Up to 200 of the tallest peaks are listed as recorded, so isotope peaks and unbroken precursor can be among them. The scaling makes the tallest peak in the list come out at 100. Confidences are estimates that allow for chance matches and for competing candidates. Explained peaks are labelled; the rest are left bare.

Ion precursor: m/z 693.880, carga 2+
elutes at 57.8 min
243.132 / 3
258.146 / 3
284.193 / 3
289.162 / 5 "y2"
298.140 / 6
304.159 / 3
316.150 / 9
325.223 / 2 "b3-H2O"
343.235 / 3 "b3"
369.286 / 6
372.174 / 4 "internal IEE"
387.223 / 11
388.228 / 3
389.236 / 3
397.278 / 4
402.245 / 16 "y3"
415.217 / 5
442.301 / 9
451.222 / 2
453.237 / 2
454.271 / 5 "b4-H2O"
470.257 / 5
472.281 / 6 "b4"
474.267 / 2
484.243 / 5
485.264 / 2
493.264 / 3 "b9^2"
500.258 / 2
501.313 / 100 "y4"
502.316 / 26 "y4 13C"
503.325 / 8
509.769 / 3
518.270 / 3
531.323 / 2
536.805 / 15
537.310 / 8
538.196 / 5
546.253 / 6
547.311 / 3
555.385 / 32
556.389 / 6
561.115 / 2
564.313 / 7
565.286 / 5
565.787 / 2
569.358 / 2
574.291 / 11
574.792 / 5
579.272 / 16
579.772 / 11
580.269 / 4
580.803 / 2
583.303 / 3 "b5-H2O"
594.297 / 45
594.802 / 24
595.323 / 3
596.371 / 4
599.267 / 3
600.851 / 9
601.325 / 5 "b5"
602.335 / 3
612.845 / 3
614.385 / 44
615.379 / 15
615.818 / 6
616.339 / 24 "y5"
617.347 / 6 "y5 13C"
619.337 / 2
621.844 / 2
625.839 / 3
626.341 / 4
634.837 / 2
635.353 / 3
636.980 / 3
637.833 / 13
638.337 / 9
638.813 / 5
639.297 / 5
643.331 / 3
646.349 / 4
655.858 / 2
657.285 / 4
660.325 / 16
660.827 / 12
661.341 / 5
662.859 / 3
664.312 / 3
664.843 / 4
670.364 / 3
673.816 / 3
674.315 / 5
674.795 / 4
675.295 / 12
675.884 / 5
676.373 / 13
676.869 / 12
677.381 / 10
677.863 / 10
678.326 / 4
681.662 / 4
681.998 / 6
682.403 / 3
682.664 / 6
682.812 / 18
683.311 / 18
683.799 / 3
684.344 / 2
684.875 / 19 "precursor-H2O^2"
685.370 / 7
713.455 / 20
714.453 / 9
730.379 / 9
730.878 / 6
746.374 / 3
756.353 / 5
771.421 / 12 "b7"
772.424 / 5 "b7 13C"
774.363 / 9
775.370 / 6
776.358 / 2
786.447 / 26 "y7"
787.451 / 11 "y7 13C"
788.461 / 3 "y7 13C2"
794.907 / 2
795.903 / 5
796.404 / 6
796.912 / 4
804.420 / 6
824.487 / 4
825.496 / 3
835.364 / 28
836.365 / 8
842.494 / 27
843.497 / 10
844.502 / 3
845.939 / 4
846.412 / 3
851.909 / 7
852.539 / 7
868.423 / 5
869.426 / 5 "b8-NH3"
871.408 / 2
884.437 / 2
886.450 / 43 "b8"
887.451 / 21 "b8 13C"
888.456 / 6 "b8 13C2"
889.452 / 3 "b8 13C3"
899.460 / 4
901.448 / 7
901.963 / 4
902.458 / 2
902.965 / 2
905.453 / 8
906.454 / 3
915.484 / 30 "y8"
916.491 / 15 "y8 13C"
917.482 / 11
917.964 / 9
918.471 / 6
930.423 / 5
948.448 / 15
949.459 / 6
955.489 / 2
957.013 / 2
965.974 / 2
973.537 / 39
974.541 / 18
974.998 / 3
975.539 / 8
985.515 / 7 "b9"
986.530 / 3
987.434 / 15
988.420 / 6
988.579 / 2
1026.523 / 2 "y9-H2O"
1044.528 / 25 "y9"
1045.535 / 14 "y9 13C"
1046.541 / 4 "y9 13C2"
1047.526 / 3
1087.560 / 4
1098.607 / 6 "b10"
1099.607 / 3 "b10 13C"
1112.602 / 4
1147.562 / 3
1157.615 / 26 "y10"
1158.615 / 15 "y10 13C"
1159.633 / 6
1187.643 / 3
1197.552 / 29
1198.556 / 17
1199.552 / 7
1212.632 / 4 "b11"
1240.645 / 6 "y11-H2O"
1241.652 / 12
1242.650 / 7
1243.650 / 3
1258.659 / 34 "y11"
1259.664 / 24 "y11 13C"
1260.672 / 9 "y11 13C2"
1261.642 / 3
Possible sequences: {"KTIEEVADVINR": "99%"}
Elemental formula: C59H103N17O21
Calculated monoisotopic mass: 1385.7514 Da
Matched intensity: 34%
Cleavages seen: 10 of 11
Order not shown by the fragments: V6-A7

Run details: Digestion was done with trypsin. Mass spectrometer LTQ Orbitrap Velos, fragmentation CID.